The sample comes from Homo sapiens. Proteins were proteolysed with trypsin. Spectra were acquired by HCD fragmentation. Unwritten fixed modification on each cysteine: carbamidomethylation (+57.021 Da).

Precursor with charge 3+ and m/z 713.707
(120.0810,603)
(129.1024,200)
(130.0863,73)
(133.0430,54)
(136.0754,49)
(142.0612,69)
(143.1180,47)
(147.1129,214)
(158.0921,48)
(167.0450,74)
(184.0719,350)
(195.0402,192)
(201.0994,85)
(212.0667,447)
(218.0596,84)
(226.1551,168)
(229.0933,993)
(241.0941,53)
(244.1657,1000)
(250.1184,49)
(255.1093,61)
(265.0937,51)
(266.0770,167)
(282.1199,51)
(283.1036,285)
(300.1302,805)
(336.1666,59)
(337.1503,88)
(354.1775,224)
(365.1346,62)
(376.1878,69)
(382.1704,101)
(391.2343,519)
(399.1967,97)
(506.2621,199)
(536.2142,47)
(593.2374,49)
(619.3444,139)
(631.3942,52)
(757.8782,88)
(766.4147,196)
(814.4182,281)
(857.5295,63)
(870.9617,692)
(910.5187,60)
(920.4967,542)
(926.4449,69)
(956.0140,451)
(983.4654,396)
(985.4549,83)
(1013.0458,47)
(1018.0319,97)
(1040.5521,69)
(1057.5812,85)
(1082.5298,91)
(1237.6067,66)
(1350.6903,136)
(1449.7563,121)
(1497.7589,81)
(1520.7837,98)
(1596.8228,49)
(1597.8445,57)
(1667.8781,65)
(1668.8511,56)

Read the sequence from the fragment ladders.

Precursor record: m/z 713.707 | charge 3+ | neutral mass 2138.099 Da.

Reading from the C-terminal end, the y series starts at water plus a proton (19.018):
y1 147.1129: +128.0951 = K
y2 244.1657: +97.0528 = P
y3 391.2343: +147.0686 = F
y4 506.2621: +115.0278 = D
y5 619.3444: +113.0823 = L/I
y6 766.4147: +147.0703 = F
y7 926.4449: +160.0302 = C(+57.02)
y8 983.4654: +57.0205 = G
y9 1082.5298: +99.0644 = V
How far from the last y ion to MH+? 1056.58 = a gap (residues unknown)

b series, read from the N-terminus, beginning at a proton (1.007):
b2 229.0933: +228.0860 = tentatively M + P, or N + N, order unknown
b3 300.1302: +71.0369 = A
b4 399.1967: +99.0665 = V
b(n) 910.5187: +511.3220 = a gap (residues unknown)
b(n) 1057.5812: +147.0625 = F

What the steps support is [228.0860]AV[511.3220]FVGCFLDFPK; they leave the rest open. Any L could be I.

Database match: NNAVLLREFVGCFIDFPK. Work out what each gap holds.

- NN: calculated 228.086, observed 228.0860
- LLRE: calculated 511.312, observed 511.3220
Peptide mass: 2138.098 Da (calculated).

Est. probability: 99%
Fragment ions: {"147.1129": "y1", "244.1657": "y2", "391.2343": "y3", "506.2621": "y4", "619.3444": "y5", "766.4147": "y6", "926.4449": "y7", "983.4654": "y8", "1082.5298": "y9", "757.8782": "y12++", "814.4182": "y13++", "870.9617": "y14++", "920.4967": "y15++", "956.0140": "y16++", "229.0933": "b2", "300.1302": "b3", "399.1967": "b4", "910.5187": "b8", "1057.5812": "b9", "129.1024": "y1-H2O", "130.0863": "y1-NH3", "226.1551": "y2-H2O", "212.0667": "b2-NH3", "282.1199": "b3-H2O", "283.1036": "b3-NH3", "382.1704": "b4-NH3", "1040.5521": "b9-NH3", "201.0994": "a2", "218.0596": "internal GC", "376.1878": "internal EFV", "536.2142": "internal CFID", "120.0810": "Imm-F", "133.0430": "Imm-C(cam)"}